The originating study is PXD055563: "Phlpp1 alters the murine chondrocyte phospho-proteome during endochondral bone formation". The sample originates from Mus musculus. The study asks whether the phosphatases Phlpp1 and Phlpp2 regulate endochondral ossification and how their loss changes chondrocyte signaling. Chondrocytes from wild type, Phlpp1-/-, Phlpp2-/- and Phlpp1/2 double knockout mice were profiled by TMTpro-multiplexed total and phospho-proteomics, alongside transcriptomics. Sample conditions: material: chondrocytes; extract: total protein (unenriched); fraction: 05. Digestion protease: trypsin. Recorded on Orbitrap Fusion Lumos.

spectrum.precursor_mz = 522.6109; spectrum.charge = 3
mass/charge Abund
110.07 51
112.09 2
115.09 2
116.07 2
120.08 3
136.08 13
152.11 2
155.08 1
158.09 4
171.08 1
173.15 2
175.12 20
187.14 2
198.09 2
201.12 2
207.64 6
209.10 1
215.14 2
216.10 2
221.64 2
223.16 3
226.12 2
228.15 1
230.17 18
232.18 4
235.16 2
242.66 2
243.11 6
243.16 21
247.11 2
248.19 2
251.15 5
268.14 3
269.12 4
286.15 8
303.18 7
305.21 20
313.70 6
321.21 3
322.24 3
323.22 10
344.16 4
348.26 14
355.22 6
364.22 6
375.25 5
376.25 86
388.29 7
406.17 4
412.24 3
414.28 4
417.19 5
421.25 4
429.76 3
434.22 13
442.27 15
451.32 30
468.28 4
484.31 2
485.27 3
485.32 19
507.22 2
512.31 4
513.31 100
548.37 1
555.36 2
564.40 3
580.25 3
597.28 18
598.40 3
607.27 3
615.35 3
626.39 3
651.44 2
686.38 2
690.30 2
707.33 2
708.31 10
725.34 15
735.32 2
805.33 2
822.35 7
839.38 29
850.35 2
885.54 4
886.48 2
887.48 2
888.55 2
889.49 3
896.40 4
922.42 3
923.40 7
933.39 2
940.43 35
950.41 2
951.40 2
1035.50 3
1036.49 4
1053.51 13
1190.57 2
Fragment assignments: {"175.12": "y1", "303.18": "y2", "434.22": "y3", "597.28": "y4", "725.34": "y5", "839.38": "y6", "940.43": "y7", "1053.51": "y8", "1190.57": "y9", "376.25": "b1", "513.31": "b2", "626.39": "b3", "313.70": "b3^2", "364.22": "b4^2", "421.25": "b5^2", "485.27": "b6^2", "158.09": "y1-NH3", "286.15": "y2-NH3", "417.19": "y3-NH3", "580.25": "y4-NH3", "708.31": "y5-NH3", "822.35": "y6-NH3", "922.42": "y7-H2O", "923.40": "y7-NH3", "1035.50": "y8-H2O", "1036.49": "y8-NH3", "355.22": "b4-H2O^2", "412.24": "b5-H2O^2", "348.26": "a1", "485.32": "a2", "598.40": "a3", "187.14": "internal LT-CO", "198.09": "internal TN-H2O", "215.14": "internal LT", "216.10": "internal TN", "223.16": "internal HL-CO", "243.11": "internal NQ", "251.15": "internal HL", "344.16": "internal TNQ", "406.17": "internal NQY", "507.22": "internal TNQY", "110.07": "Imm-H", "112.09": "Imm-R-NH3", "136.08": "Imm-Y", "305.21": "tag ion"}
Candidates, best first:
  [+304.2071]-AHLTNQYMQR (99%)
Modified residues: a TMTpro tag on the N-terminus
Molecular formula: C61[13C]7H109N19[15N]2O19S
Mass error: +0.2 ppm
Explained intensity: 72%
Measured neutral mass: 1564.811 Da